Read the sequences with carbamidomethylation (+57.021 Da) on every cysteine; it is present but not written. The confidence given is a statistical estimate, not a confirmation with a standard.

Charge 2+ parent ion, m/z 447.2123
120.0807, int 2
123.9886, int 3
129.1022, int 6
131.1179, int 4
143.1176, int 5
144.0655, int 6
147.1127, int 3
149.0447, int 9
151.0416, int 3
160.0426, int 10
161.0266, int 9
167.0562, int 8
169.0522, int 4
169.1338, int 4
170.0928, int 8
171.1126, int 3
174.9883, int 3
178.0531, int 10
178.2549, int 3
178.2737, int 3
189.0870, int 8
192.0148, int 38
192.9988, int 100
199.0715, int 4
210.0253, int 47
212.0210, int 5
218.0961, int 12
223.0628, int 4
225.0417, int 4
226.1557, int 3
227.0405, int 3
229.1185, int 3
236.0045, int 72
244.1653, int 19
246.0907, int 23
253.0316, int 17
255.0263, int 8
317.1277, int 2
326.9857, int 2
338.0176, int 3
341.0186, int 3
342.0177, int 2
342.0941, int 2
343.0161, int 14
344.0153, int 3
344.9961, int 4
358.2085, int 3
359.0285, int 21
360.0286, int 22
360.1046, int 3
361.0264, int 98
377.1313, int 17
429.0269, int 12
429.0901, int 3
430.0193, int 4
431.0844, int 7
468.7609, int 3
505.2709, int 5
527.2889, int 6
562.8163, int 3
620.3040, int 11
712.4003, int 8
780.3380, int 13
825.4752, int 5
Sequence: LCDFNPK
Assignment confidence: highly likely
Modifications: only the fixed ones; Chemical formula: C39H60N10O12S; Explained intensity: 8%; Neutral mass: 892.410 Da
Interpreted peaks: 147.1127 y(1), 244.1653 y(2), 358.2085 y(3), 620.3040 y(5), 780.3380 y(6), 129.1022 y(1)-H2O, 226.1557 y(2)-H2O, 120.0807 F immonium

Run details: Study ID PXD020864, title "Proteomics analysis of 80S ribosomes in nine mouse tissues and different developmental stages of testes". Derived from Mus musculus. Enzymatic digestion was performed using trypsin. Spectra from Orbitrap Fusion Lumos, fragmentation method HCD.